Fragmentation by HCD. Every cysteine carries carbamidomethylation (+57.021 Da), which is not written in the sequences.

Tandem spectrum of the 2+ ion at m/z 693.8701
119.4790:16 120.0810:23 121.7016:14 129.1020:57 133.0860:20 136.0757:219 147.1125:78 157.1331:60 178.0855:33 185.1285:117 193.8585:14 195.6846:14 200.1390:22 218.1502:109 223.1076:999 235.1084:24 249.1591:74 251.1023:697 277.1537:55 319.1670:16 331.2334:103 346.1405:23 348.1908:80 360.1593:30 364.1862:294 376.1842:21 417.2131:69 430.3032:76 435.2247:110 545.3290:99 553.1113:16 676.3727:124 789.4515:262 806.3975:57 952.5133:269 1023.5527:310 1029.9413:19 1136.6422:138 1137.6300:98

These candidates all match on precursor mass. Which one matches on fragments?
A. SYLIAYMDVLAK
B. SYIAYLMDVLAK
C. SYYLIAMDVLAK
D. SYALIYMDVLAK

Choose B, SYIAYLMDVLAK. Ion matches (b and y): 10 for A, 13 for B, 8 for C and 10 for D.

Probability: 99%
Ion assignments:
- y1-18, 129.1020
- imm. Y, 136.0757
- y1, 147.1125
- IA-28 internal, 157.1331
- IA internal, 185.1285
- y2-18, 200.1390
- y2, 218.1502
- a2, 223.1076
- AY internal, 235.1084
- YI-28 internal, 249.1591
- b2, 251.1023
- YI internal, 277.1537
- y3, 331.2334
- MDV internal, 346.1405
- YIA internal, 348.1908
- LMD internal, 360.1593
- b3, 364.1862
- b4-18, 417.2131
- y4, 430.3032
- b4, 435.2247
- y5, 545.3290
- y6, 676.3727
- y7, 789.4515
- y8, 952.5133
- y9, 1023.5527
- y10, 1136.6422